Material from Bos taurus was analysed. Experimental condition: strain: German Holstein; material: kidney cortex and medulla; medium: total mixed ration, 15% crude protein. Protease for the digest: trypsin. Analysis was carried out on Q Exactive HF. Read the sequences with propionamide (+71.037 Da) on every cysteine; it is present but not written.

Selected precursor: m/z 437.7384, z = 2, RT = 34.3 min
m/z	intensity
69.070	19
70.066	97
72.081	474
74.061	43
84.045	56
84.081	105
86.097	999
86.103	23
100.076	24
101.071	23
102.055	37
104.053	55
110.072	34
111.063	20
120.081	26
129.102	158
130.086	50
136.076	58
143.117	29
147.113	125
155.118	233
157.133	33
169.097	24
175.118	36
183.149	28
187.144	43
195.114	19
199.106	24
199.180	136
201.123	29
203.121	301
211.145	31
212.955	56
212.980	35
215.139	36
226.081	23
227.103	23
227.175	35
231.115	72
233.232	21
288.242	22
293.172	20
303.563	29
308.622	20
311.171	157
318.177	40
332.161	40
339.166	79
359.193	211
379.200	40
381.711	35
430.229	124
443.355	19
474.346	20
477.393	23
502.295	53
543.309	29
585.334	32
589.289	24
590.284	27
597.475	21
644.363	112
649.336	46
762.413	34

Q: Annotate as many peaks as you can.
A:
  147.113 y1+ +K
  359.193 y3+ +PD
  430.229 y4+ +A
  543.309 y5+ +I
  644.363 y6+ +T
  231.115 b2+ +VM
  332.161 b3+ +T
  129.102 y1-H2O+
  130.086 y1-NH3+
  379.200 y7-H2O++
  203.121 a2+
  169.097 internal AP
  187.144 internal TI-CO
  215.139 internal TI
  70.066 imm P
  72.081 imm V
  74.061 imm T
  84.081 imm K-NH3
  86.097 imm L/I
  104.053 imm M

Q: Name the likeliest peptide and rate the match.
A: VMTIAPDK, confident, 99%

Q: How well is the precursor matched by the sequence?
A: From the calculated m/z, 437.7388, an error of -0.8 ppm follows.

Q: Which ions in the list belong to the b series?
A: b2 and b3.